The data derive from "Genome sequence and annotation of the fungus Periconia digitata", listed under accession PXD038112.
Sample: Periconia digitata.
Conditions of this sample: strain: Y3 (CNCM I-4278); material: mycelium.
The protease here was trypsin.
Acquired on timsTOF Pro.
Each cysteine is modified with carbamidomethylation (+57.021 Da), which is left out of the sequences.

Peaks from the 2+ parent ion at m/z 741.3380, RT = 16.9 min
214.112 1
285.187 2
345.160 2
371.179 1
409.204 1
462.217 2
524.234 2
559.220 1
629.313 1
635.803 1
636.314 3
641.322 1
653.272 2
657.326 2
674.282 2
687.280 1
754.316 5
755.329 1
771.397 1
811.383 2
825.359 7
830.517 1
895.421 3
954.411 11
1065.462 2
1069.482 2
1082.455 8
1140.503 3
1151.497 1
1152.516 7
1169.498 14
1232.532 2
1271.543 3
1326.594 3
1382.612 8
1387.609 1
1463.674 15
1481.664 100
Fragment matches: 409.204 -> y3 +DFK | 524.234 -> y4 +D | 653.272 -> y5 +E | 754.316 -> y6 +T | 825.359 -> y7 +A | 954.411 -> y8 +E | 1082.455 -> y9 +Q | 1169.498 -> y10 +S | 1382.612 -> y13 +GGV | 657.326 -> b7 | 1151.497 -> y10-H2O | 811.383 -> b9-H2O | 1481.664 -> parent
Ranked matches:
- VGGVSQEATEDDFK - 99%
Modifications: none
Chemical formula: C62H96N16O26
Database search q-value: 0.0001
Specificity: one end was not made by the enzyme
Order not shown by the fragments: G2-V4, D12-K14